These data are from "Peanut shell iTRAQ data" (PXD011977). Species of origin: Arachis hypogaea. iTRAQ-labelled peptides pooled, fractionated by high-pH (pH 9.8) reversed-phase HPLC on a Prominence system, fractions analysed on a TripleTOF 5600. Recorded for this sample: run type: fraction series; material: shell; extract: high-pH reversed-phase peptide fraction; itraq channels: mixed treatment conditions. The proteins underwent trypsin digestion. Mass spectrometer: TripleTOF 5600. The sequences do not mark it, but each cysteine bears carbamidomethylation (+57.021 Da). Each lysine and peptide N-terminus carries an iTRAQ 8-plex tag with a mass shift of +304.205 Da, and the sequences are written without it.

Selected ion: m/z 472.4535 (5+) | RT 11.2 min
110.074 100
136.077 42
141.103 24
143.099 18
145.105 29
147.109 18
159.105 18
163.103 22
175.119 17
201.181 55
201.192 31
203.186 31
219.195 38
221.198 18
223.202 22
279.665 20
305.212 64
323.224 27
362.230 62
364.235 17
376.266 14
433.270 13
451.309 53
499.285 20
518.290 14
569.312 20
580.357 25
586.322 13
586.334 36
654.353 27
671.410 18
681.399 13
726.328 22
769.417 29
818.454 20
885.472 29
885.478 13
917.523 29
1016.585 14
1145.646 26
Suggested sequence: GHSLADPDELRDPAEK
Chance of being right: 90%
Elemental formula: C87[13C]14H164N28[15N]2O34; Calculated monoisotopic mass: 2357.2437 Da; Error: -5.3 ppm; Share of listed intensity explained: 34%; Bonds covered: 6 of 15; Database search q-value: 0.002; Order not shown by the fragments: L4-D6, P7-A14
Fragment assignments:
110.074 100 imm H
136.077 42 ?
141.103 24 ?
143.099 18 ?
145.105 29 ?
147.109 18 ?
159.105 18 ?
163.103 22 ?
175.119 17 ?
201.181 55 ?
201.192 31 ?
203.186 31 ?
219.195 38 ?
221.198 18 ?
223.202 22 ?
279.665 20 ?
305.212 64 whole tag
323.224 27 ?
362.230 62 b1
364.235 17 ?
376.266 14 ?
433.270 13 ?
451.309 53 y1
499.285 20 b2
518.290 14 ?
569.312 20 ?
580.357 25 y2
586.322 13 b3
586.334 36 ?
654.353 27 ?
671.410 18 ?
681.399 13 b4-H2O
726.328 22 ?
769.417 29 ?
818.454 20 ?
885.472 29 b6
885.478 13 ?
917.523 29 ?
1016.585 14 ?
1145.646 26 ?